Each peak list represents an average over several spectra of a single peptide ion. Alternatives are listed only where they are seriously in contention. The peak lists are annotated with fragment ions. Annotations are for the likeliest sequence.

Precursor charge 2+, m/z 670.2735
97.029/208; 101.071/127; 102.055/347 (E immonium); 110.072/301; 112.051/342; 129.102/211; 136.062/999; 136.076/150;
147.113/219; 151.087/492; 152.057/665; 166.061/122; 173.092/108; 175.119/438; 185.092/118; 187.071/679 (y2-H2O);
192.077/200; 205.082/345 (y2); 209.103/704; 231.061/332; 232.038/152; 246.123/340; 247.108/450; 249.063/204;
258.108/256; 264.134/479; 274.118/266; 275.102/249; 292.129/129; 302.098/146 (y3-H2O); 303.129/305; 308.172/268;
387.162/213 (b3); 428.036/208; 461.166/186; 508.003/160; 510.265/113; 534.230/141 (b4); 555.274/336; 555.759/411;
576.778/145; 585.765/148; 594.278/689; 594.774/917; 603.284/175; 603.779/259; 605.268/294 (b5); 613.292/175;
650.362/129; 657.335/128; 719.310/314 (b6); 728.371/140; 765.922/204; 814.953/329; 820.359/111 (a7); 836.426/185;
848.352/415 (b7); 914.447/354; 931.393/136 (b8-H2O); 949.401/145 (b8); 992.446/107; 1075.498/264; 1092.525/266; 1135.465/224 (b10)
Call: RDDFANETADDA
Confidence in the match: confident, 99%
Modified residues: none; Elemental formula: C53H78N16O25; Intensity explained: 19%; Backbone bonds with an ion: 7 of 11; Stretches of unproven order: R1-D3, A9-D10, D11-A12

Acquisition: The sample derives from Escherichia coli. Method used for fragmentation: HCD.